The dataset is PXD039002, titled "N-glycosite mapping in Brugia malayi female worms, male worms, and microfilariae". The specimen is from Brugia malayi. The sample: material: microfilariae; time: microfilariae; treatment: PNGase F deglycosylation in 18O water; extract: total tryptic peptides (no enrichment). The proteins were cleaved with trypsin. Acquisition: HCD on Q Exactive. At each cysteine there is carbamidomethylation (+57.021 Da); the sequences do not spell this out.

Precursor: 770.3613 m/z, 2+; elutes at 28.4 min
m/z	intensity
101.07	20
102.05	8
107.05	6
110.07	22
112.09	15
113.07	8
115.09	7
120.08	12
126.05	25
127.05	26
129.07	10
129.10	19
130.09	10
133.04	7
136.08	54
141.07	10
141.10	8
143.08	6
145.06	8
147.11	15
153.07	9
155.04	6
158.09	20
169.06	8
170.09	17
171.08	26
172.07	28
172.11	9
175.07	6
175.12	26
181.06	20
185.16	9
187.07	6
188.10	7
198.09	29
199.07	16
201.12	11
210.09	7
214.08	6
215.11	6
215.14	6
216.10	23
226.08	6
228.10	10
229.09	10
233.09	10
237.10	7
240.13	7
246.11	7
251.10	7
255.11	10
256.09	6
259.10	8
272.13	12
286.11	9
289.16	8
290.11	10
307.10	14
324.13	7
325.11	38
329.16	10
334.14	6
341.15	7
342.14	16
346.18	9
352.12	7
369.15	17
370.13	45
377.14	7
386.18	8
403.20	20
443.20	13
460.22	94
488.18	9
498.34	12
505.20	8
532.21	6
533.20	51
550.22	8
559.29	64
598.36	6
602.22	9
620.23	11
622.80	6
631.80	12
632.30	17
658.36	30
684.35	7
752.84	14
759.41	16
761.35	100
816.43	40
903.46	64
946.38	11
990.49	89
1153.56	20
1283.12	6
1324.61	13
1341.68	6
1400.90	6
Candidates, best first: {"QSGNYSSGTVVGGGGGR": "99%"}
Modified residues: none
Formula: C61H98N22O25
Theoretical neutral mass: 1538.7073 Da
Bond coverage: 13 of 16
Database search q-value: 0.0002
Taxon: Brugia malayi
Residues the ladder does not order: Q1-S2, G3-N4
Peak identities: 175.12 [y1], 289.16 [y3], 346.18 [y4], 403.20 [y5], 460.22 [y6], 559.29 [y7], 658.36 [y8], 759.41 [y9], 816.43 [y10], 903.46 [y11], 990.49 [y12], 1153.56 [y13], 1324.61 [y15], 216.10 [b2], 550.22 [b5], 158.09 [y1-NH3], 215.11 [y2-NH3], 272.13 [y3-NH3], 329.16 [y4-NH3], 386.18 [y5-NH3], 443.20 [y6-NH3], 198.09 [b2-H2O], 199.07 [b2-NH3], 255.11 [b3-H2O], 256.09 [b3-NH3], 369.15 [b4-H2O], 370.13 [b4-NH3], 532.21 [b5-H2O], 533.20 [b5-NH3], 620.23 [b6-NH3], 101.07 [a1], 188.10 [a2], 761.35 [parent-H2O²⁺], 127.05 [internal SG-H2O], 145.06 [internal SG], 172.07 [internal GN], 175.07 [internal SS], 201.12 [internal TV], 228.10 [internal SGT-H2O], 229.09 [internal GGGG], 233.09 [internal YS-H2O], 246.11 [internal SGT], 251.10 [internal YS], 259.10 [internal SGN], 112.09 [imm(R-NH3)], 136.08 [imm(Y)]